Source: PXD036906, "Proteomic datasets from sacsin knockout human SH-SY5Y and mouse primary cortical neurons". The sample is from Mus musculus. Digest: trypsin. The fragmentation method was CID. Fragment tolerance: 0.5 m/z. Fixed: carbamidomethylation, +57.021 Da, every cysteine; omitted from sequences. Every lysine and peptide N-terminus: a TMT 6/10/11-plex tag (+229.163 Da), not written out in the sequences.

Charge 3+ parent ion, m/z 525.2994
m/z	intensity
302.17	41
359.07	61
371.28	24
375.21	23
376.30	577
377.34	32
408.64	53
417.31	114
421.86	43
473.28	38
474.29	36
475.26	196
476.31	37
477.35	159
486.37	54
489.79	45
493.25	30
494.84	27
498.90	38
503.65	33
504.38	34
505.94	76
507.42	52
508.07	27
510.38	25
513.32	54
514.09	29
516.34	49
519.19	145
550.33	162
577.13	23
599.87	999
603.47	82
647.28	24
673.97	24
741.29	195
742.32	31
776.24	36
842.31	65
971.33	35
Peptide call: EEGPVTEQVK
How sure: firm, 99%
Alternatives: none close
Modifications: only the fixed ones | Chemical formula: C63[13C]8H118N14[15N]2O23 | Mass error: -0.1 ppm | Intensity explained: 77% | Bonds covered: 5 of 9 | Organism: Mus musculus
Fragment ions: b_9++ = 599.87, y_1 = 376.30, y_2 = 475.26, b_5 = 741.29, b_8++ = 550.33, b_7-H2O++ = 477.35, precursor-H2O+++ = 519.19, y_5++ = 417.31, y_3 = 603.47, b_6 = 842.31, b_7++ = 486.37, b_6++ = 421.86, y_2 13C = 476.31, b_7 = 971.33, y_1 13C = 377.34, b_5 13C = 742.32, b_5++ = 371.28